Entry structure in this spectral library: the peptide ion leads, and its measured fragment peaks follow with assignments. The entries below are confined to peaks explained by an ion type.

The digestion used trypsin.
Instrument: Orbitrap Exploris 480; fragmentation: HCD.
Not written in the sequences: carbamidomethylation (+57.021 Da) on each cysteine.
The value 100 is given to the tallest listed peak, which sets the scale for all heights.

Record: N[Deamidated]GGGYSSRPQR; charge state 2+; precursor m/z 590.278
112.087 <3> Imm-R-NH3
115.050 <1> internal GG
136.076 <9> Imm-Y
145.061 <3> a2
173.056 <4> b2
175.119 <17> y1
230.078 <2> b3
259.104 <1> a4
287.099 <4> b4
322.185 <1> y5^2+
365.701 <2> y6^2+
383.203 <3> y3-NH3
400.231 <15> y3
422.167 <6> a5
438.720 <2> y7-NH3^2+
450.162 <2> b5
475.745 <2> y8^2+
495.741 <1> y9-NH3^2+
504.254 <3> y9^2+
519.183 <1> b6-H2O
523.760 <4> y10-H2O^2+
524.257 <4> y10-NH3^2+
532.765 <100> y10^2+
539.305 <2> y4-NH3
581.273 <10> precursor-H2O^2+
581.766 <35> precursor-NH3^2+
626.337 <9> y5-NH3
713.369 <21> y6-NH3
730.397 <1> y6
780.326 <5> b8
876.432 <5> y7-NH3
933.453 <4> y8-NH3
977.448 <3> a10
990.471 <2> y9-NH3
1005.439 <6> b10
1047.496 <2> y10-NH3
Assignment confidence: high, 99%

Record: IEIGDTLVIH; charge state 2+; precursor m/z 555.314
110.071 <17> Imm-H
156.077 <49> y1
171.113 <4> internal IG
213.160 <3> internal LV
215.139 <100> a2
243.134 <84> b2
251.151 <8> y2-H2O
269.161 <40> y2
274.104 <6> internal GDT
286.140 <5> internal IGD
314.208 <6> internal TLV
368.229 <13> y3
387.187 <21> internal IGDT
427.292 <4> internal TLVI
429.235 <5> internal DTLV
481.313 <5> y4
582.364 <10> y5
697.384 <5> y6
754.409 <29> y7
867.492 <22> y8
996.533 <7> y9
Assignment confidence: high, 99%